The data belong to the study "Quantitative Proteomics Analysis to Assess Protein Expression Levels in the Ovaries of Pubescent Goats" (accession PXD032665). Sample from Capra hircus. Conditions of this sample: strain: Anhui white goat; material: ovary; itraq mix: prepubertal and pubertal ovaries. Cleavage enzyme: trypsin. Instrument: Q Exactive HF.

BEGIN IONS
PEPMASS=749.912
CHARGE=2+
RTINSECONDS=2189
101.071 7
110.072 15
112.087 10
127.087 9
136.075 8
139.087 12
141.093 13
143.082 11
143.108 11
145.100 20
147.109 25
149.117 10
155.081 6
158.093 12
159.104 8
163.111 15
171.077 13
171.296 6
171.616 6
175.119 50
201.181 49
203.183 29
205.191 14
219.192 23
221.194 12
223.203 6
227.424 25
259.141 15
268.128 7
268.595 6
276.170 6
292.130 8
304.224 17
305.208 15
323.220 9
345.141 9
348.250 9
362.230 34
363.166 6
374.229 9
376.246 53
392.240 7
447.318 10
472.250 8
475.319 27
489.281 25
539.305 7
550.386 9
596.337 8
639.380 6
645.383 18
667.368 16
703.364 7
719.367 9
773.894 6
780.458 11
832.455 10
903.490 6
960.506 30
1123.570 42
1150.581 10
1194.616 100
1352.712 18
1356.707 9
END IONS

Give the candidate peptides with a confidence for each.
[+304.2054]-AYGALTENVTR, 99%

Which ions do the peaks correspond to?
- immonium R-NH3, 112.087
- immonium Y, 136.075
- y1-NH3, 158.093
- y1, 175.119
- y2-NH3, 259.141
- y2, 276.170
- internal-YGA, 292.130
- internal-TEN, 345.141
- a1, 348.250
- b1, 376.246
- y4-NH3, 472.250
- y4, 489.281
- b2, 539.305
- b3, 596.337
- a4, 639.380
- b4, 667.368
- y6, 719.367
- b5, 780.458
- y7, 832.455
- y8, 903.490
- y9, 960.506
- y10, 1123.570